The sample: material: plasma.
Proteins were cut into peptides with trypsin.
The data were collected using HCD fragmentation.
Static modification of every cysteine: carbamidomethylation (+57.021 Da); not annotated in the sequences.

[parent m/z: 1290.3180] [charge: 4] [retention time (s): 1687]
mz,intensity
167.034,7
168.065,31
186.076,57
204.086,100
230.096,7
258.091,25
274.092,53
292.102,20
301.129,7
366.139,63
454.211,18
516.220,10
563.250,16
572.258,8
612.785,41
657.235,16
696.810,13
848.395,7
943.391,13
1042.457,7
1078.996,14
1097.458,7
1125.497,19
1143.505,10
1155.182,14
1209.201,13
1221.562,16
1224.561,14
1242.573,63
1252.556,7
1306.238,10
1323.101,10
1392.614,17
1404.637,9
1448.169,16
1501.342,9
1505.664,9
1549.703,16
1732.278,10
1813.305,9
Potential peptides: no reliable match